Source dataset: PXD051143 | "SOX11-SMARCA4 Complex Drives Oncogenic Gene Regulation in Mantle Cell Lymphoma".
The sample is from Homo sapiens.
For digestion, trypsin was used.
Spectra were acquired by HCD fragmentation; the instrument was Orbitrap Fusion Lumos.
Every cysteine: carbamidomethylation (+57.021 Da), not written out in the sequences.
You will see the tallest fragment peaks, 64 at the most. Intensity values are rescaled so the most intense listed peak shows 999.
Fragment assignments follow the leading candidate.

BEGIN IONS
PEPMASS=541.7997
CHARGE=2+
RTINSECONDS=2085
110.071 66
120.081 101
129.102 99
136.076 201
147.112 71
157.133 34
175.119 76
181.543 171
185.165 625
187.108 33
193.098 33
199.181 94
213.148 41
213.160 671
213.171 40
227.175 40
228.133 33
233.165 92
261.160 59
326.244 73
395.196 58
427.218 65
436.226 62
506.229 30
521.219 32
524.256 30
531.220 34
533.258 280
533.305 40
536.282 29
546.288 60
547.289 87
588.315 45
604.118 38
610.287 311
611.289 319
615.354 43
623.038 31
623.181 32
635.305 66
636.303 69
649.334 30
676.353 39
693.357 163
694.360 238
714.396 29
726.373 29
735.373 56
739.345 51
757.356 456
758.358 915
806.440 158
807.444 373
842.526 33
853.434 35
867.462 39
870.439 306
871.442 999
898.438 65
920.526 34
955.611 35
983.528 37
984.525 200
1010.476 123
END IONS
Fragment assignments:
y1 +K	147.112
y3 +M(ox)T	395.196
y5 +SQ	610.287
y6 +F	757.356
y7 +I	870.439
y8 +L	983.528
b2 +VL	213.160
b3 +I	326.244
y1-H2O	129.102
y4-NH3	506.229
y5-CH4SO	546.288
y6-CH4SO	693.357
y6-H2O	739.345
y7-CH4SO	806.440
a2	185.165
immonium F	120.081
Likeliest peptide: VLIFSQM(ox)TK
Match confidence: very high, 99%
PTMs: oxidation on M7; Formula: C49H83N11O14S; Theoretical neutral mass: 1081.5842 Da; Error: +0.6 ppm; Cleavages seen: 6 of 8; Measured neutral mass: 1081.585 Da